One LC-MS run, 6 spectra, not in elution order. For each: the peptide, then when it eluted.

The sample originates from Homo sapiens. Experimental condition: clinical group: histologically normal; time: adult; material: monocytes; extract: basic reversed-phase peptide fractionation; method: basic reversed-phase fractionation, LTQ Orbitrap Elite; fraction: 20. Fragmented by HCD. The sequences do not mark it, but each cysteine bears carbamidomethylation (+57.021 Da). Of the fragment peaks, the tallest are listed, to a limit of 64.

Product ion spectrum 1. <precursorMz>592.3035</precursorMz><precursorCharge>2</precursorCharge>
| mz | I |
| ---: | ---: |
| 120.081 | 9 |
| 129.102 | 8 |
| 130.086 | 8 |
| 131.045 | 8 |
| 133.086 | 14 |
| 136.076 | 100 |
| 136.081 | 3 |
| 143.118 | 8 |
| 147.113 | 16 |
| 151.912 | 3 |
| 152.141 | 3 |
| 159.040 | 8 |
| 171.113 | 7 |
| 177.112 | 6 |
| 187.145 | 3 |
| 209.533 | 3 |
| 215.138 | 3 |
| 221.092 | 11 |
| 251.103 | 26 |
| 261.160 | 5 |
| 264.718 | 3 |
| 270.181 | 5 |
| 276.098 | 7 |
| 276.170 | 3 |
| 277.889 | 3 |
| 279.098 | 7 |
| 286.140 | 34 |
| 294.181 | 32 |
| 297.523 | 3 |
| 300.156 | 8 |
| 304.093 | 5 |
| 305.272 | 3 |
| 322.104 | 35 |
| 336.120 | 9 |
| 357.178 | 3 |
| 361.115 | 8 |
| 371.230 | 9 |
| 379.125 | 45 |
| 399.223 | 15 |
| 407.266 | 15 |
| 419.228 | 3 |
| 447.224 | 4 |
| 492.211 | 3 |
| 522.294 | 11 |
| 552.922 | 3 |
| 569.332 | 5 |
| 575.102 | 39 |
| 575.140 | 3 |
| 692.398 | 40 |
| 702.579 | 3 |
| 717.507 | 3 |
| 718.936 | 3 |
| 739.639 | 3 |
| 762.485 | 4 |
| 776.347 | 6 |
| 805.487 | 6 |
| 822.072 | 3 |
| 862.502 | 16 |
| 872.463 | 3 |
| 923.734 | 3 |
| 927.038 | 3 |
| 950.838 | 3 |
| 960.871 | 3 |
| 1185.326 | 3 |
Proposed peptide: (+43.01)-DYGIVADLFK
Confidence: secure, 99%
Peak labels:
mz,ion
120.08,imm F
129.10,y1-H2O
130.09,y1-NH3
131.05,a1
136.08,imm Y
143.12,int(GI-CO)
147.11,y1
159.04,b1
171.11,int(GI)
221.09,int(YG)
261.16,int(LF)
270.18,int(GIV)
276.17,y2-H2O
286.14,int(VAD)
294.18,y2
300.16,int(ADL)
304.09,b2-H2O
322.10,b2
361.12,b3-H2O
379.13,b3
399.22,int(IVAD)
407.27,y3
447.22,int(ADLF)
492.21,b4
522.29,y4
692.40,y6
805.49,y7
862.50,y8
RT (min): 77.4

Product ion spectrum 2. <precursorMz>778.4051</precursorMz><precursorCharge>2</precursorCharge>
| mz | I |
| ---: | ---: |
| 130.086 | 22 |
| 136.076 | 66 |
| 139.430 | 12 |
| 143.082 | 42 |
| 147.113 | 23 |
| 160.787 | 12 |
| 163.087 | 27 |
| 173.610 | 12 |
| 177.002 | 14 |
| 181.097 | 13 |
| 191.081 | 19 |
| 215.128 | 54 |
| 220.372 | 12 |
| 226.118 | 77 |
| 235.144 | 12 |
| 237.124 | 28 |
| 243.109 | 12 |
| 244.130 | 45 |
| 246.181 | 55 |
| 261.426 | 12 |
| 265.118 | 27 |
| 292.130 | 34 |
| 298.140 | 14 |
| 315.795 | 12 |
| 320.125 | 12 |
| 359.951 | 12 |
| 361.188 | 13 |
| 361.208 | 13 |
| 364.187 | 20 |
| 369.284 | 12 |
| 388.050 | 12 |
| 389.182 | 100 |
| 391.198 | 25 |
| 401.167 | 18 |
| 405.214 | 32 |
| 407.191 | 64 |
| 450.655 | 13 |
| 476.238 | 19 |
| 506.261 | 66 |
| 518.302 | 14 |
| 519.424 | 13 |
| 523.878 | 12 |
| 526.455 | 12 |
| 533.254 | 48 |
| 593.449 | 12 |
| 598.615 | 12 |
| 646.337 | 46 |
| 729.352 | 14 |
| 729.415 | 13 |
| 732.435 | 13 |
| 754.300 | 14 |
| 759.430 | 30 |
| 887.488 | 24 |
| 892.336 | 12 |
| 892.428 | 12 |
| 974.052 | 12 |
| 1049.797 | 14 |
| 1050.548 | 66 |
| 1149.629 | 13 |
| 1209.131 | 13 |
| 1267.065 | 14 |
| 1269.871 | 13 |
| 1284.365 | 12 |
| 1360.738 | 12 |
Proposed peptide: (+43.01)-VTYVYQLIGDDVK
Confidence: secure, 99%
Peak labels:
mz,ion
130.09,y1-NH3
136.08,imm Y
143.08,b1
147.11,y1
226.12,b2-H2O
237.12,int(TY-CO)
244.13,b2
246.18,y2
265.12,int(TY)
292.13,int(YQ)
361.21,y3
364.19,int(TYV)
389.18,b3-H2O
391.20,int(VYQ)
401.17,int(IGDD)
405.21,int(YQL)
407.19,b3
476.24,y4
506.26,b4
518.30,int(YQLI)
533.25,y5
646.34,y6
759.43,y7
887.49,y8
1050.55,y9
1149.63,y10
RT (min): 80.3

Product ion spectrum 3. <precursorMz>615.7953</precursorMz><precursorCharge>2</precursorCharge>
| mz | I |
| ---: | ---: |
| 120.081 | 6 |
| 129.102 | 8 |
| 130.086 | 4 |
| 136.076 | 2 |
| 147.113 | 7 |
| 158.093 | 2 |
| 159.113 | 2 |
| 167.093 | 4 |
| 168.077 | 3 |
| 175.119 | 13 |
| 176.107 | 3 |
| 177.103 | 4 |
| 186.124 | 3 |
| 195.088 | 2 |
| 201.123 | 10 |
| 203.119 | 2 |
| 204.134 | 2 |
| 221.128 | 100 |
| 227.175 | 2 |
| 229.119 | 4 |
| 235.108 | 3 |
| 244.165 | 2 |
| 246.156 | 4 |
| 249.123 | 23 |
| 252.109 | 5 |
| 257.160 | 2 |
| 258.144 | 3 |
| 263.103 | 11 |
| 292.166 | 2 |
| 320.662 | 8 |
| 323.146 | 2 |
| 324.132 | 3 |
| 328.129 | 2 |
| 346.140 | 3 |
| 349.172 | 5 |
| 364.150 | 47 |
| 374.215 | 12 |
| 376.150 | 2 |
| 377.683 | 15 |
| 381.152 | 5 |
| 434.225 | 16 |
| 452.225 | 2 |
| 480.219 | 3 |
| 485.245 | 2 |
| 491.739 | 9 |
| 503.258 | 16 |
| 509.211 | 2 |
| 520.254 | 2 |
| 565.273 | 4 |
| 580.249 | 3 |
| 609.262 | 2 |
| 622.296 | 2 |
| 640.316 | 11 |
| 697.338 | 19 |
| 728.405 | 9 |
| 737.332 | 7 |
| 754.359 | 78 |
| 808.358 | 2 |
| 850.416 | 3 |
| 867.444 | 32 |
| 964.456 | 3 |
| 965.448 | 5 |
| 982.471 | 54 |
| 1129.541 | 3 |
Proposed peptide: TFDLGGHEQAR
Confidence: secure, 99%
Peak labels:
mz,ion
120.08,imm F
158.09,y1-NH3
167.09,int(GH-CO)
175.12,y1
195.09,int(GH)
201.12,int(DL-CO)
221.13,a2
229.12,int(DL)
235.11,int(FD-CO)
246.16,y2
249.12,b2
252.11,int(GGH)
263.10,int(FD)
320.66,y5++
324.13,int(GHE)
346.14,b3-H2O
349.17,y6++
364.15,b3
374.22,y3
377.68,y7++
381.15,int(GGHE)
434.23,y8++
485.25,y4-H2O
491.74,y9++
503.26,y4
565.27,y10++
640.32,y5
697.34,y6
737.33,y7-NH3
754.36,y7
850.42,y8-NH3
867.44,y8
964.46,y9-H2O
965.45,y9-NH3
982.47,y9
1129.54,y10
RT (min): 19.7

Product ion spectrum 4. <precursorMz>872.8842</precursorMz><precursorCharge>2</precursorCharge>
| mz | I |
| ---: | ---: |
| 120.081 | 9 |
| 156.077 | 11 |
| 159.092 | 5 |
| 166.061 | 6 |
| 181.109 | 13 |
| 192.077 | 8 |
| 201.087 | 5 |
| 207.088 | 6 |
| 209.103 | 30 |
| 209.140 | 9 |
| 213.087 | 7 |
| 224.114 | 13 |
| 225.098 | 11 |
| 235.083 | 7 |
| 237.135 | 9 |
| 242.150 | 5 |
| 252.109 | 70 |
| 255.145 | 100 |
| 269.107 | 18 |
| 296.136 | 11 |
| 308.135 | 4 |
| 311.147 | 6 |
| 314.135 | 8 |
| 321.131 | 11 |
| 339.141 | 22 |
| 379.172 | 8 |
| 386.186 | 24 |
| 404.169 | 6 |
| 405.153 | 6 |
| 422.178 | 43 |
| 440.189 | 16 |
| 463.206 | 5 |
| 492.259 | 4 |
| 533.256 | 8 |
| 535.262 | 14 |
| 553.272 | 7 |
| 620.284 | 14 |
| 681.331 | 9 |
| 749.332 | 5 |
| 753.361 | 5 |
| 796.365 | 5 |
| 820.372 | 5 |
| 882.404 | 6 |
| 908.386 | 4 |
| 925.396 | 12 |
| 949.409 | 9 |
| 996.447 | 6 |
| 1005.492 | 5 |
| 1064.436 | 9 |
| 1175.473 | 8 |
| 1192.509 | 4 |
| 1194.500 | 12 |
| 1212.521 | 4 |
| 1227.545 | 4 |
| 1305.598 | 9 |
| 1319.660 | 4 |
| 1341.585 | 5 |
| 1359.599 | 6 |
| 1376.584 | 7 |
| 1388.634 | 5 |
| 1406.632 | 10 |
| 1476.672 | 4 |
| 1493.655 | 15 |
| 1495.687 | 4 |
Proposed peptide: (+43.01)-AHSTLQDEAESFMHV
Confidence: secure, 99%
Peak labels:
mz,ion
120.08,imm F
201.09,int(EA)
207.09,int(HS-H2O)
224.11,a2
225.10,int(HS)
237.14,y2-H2O
242.15,int(LQ)
252.11,b2
255.15,y2
269.11,int(MH)
311.15,a3
321.13,b3-H2O
339.14,b3
386.19,y3
422.18,b4-H2O
440.19,b4
463.21,b8++
533.26,y4
535.26,b5-H2O
553.27,b5
620.28,y5
681.33,b6
749.33,y6
796.37,b7
820.37,y7
908.39,b8-NH3
925.40,b8
949.41,y8
996.45,b9
1064.44,y9
1175.47,y10-NH3
1192.51,y10
1194.50,b11-H2O
1212.52,b11
1305.60,y11
1341.59,b12-H2O
1359.60,b12
1388.63,y12-H2O
1406.63,y12
1493.66,y13
RT (min): 63.9

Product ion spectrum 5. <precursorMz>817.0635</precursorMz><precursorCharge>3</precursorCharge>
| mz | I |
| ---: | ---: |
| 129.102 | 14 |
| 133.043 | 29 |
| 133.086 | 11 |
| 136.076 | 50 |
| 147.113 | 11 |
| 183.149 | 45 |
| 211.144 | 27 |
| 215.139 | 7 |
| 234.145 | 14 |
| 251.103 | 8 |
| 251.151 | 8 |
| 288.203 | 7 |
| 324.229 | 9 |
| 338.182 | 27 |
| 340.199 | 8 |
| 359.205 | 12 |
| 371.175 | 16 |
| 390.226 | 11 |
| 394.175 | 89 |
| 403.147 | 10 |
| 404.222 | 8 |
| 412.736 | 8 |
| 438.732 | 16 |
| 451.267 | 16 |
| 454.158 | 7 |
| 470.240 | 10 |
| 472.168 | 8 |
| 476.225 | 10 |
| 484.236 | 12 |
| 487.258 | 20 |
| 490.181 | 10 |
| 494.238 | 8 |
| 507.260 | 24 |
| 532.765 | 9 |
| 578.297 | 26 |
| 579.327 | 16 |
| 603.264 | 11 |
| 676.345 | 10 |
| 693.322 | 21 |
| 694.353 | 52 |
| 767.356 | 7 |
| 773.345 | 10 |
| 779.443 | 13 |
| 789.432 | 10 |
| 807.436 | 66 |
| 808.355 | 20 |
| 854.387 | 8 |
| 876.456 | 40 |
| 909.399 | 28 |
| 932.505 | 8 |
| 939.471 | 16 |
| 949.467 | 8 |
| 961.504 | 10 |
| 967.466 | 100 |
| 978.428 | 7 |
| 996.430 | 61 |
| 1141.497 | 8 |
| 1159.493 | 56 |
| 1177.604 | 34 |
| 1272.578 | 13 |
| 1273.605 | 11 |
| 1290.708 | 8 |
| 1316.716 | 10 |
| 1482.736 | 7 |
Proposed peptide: SLHLQDICPLLYSTDDAICSK
Confidence: secure, 99%
Peak labels:
mz,ion
129.10,y1-H2O
133.04,imm C(cam)
136.08,imm Y
147.11,y1
183.15,int(PL-CO)
211.14,int(PL)
234.15,y2
251.10,int(YS)
251.15,int(LH)
324.23,int(PLL)
338.18,b3
371.18,int(ICP)
394.18,y3
403.15,int(TDDA)
404.22,b7++
451.27,b4
484.24,b8++
494.24,int(HLQD)
507.26,y4
532.77,b9++
578.30,y5
579.33,b5
676.35,b6-H2O
693.32,y6
694.35,b6
779.44,a7
789.43,b7-H2O
807.44,b7
808.36,y7
909.40,y8
939.47,a8
967.47,b8
978.43,y9-H2O
996.43,y9
1159.49,y10
1177.60,b10
1272.58,y11
RT (min): 63.1

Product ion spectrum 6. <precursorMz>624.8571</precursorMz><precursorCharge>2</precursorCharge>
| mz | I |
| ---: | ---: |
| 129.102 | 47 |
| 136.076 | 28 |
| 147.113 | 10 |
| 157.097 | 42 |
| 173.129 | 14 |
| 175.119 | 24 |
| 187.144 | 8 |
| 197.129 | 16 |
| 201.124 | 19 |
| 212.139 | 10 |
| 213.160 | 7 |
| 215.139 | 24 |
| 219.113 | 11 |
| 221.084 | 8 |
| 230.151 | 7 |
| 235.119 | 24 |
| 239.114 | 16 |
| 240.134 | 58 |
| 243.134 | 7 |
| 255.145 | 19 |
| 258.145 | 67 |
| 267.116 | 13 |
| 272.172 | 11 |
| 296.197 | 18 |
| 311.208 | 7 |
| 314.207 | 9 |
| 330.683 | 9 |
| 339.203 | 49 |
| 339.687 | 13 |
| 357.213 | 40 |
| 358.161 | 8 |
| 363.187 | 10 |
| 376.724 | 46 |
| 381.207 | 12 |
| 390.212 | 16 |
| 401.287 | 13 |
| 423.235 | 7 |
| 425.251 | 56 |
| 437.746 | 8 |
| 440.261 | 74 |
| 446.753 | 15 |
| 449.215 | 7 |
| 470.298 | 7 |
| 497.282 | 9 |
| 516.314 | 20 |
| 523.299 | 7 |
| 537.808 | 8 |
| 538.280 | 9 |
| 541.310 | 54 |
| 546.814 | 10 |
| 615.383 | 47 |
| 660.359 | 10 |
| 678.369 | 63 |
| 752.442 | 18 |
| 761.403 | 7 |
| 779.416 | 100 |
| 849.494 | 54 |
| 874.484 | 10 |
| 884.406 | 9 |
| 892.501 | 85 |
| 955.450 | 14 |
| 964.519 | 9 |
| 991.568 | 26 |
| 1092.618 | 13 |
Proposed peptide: (+43.01)-LTVLTHTPAPR
Confidence: secure, 99%
Peak labels:
mz,ion
129.10,a1
157.10,b1
173.13,int(TV-CO)
175.12,y1
187.14,int(LT-CO)
197.13,int(LT-H2O)
201.12,int(TV)
213.16,int(VL)
215.14,int(LT)
230.15,a2
239.11,int(TH)
240.13,b2-H2O
255.15,y2-NH3
258.15,b2
272.17,y2
296.20,int(TVL-H2O)
314.21,int(TVL)
330.68,y6-H2O++
339.20,b3-H2O
339.69,y6++
357.21,b3
381.21,y7-H2O++
390.21,y7++
423.24,y4-NH3
437.75,y8-H2O++
440.26,y4
446.75,y8++
470.30,b4
523.30,y5-H2O
541.31,y5
546.81,y10++
660.36,y6-H2O
678.37,y6
761.40,y7-H2O
779.42,y7
874.48,y8-H2O
892.50,y8
991.57,y9
1092.62,y10
RT (min): 46.2